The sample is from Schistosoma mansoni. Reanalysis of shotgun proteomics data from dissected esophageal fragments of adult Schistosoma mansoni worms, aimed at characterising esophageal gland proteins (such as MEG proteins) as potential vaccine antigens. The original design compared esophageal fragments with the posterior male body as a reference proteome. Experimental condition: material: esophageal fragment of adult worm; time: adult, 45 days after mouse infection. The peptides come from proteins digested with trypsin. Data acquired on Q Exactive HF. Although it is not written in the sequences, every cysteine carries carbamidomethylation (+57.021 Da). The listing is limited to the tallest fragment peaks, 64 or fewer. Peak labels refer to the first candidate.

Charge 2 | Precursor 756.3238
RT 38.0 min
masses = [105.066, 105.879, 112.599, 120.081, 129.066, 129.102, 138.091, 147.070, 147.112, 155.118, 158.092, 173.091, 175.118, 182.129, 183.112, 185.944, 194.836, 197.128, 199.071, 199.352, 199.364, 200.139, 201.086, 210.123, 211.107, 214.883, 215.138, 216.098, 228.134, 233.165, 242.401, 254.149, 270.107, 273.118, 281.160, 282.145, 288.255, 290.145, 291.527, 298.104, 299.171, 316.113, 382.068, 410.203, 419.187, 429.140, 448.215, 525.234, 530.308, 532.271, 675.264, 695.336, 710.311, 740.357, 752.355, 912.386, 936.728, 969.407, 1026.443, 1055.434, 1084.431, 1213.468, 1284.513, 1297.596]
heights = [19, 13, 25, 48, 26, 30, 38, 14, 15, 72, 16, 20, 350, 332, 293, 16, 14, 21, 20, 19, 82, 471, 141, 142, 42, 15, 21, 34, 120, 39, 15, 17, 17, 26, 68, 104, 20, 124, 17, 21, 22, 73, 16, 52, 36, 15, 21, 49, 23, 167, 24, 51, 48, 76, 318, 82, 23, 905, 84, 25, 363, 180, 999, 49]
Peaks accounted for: 158.092 is y1-NH3, 173.091 is AE-CO internal, 175.118 is y1, 200.139 is a2, 201.086 is AE internal, 210.123 is b2-H2O, 211.107 is b2-NH3, 228.134 is b2, 273.118 is y2-NH3, 281.160 is b3-H2O, 282.145 is b3-NH3, 290.145 is y2, 298.104 is AEN[+0.9840]-H2O internal, 299.171 is b3, 316.113 is AEN[+0.9840] internal, 410.203 is b4-H2O, 419.187 is y3, 525.234 is b5-H2O, 532.271 is y4, 695.336 is y5, 752.355 is y6, 912.386 is y7, 969.407 is y8, 1084.431 is y9, 1213.468 is y10, 1284.513 is y11
Suggested sequence: QVAEN[+0.9840]GCGYLEDR
Confidence in the match: 99%
Not ruled out: none found
PTMs: deamidation on N5
Formula: C61H94N18O25S
Bonds covered: 11 of 12
Species: Schistosoma mansoni
Observed mass: 1510.633 Da
Order not shown by the fragments: Q1-V2